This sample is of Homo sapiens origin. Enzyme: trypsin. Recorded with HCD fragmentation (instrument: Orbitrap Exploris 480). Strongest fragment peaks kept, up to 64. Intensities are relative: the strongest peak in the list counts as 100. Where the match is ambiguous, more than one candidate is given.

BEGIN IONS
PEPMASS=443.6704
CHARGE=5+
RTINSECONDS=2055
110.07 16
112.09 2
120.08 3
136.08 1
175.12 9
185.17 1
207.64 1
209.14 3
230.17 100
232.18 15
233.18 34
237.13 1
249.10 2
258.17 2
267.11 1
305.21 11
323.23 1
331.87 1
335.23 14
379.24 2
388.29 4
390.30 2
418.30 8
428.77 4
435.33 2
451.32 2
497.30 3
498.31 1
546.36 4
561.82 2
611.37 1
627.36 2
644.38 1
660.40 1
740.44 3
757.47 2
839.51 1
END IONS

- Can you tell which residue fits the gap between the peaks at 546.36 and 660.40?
  Peak-to-peak difference 114.04; matches asparagine (N), residue mass 114.04.

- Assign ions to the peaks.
  y1 +R at 175.12 | y4 2+ +ALR at 258.17 | y5 +E at 644.38 | y6 +I at 757.47 | y6 2+ at 379.24 | y7 2+ +V at 428.77 | y8 2+ +H at 497.30 | y8 3+ at 331.87 | y9 2+ +E at 561.82 | b1 +[+304.2071]-L at 418.30 | b2 +Q at 546.36 | b3 +N at 660.40 | b5 2+ +K[+304.2071]E at 611.37 | y4-NH3 at 498.31 | y5-NH3 at 627.36 | y6-NH3 at 740.44 | y7-NH3 at 839.51 | a1 at 390.30 | imm(H) at 110.07 | imm(R-NH3) at 112.09 | intact tag at 305.21

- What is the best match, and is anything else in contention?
  - [+304.2071]-LQNK[+304.2071]EHVIEALRR [0.99]

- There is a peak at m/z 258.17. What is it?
  The annotation at m/z 258.17 is y4 2+, which stands for the last 4 residues (ALRR), charge 2+.

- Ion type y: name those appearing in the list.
  y1, y4, y5, y6, y7, y8 and y9.

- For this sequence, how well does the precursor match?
  The theoretical value, m/z 443.6723, yields a relative error of -4.4 ppm.